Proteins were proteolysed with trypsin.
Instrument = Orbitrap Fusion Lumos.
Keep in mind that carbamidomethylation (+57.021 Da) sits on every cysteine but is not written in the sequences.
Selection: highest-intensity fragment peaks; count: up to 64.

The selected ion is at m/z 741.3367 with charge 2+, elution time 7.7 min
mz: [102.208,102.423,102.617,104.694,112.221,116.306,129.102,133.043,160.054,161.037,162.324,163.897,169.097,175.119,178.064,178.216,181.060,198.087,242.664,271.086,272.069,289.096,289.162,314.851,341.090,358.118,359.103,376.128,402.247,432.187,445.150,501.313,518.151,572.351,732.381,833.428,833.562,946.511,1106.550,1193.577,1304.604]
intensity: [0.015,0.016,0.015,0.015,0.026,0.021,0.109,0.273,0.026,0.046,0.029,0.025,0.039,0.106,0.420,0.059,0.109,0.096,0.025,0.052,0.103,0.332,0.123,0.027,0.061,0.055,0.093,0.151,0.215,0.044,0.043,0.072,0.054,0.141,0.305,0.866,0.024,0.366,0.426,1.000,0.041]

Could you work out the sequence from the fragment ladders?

At charge 2+, a precursor m/z of 741.3367 gives a neutral mass of 1480.659 Da.

The y ladder begins at 19.018 (water plus a proton) and is read from the C-terminus:
y1 175.119: +156.101 = R
y2 289.162: +114.043 = N
y3 402.247: +113.085 = L/I
y4 501.313: +99.066 = V
y5 572.351: +71.038 = A
y6 732.381: +160.030 = C(+57.02)
y7 833.428: +101.047 = T
y8 946.511: +113.083 = L/I
y9 1106.550: +160.039 = C(+57.02)
y10 1193.577: +87.027 = S
From the last y ion to the whole peptide (MH+): 288.09 = a gap that may be C(+57.02) + Q (this step gives no order)

b ions, from the N-terminus, starting at a proton (1.007):
b2 289.096: +288.089 = a gap that may be C(+57.02) + Q (this step gives no order)
b3 376.128: +87.032 = S

Result: [288.089 Da]SCLTCAVLNR, incomplete where a mass is shown. Leu and Ile weigh the same, so both are written L.

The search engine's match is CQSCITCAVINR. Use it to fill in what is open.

- C[Carbamidomethyl]Q: calculated 288.089, observed 288.089
Whole peptide: calculated 1480.658 Da, measured 1480.659.

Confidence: 0.99
Peak labels: 133.043 is a1, 175.119 is y1, 271.086 is b2-H2O, 272.069 is b2-NH3, 289.096 is b2, 289.162 is y2, 358.118 is b3-H2O, 359.103 is b3-NH3, 376.128 is b3, 402.247 is y3, 432.187 is int(TCAV), 501.313 is y4, 518.151 is b4-H2O, 572.351 is y5, 732.381 is y6, 833.428 is y7, 946.511 is y8, 1106.550 is y9, 1193.577 is y10, 1304.604 is y11-NH3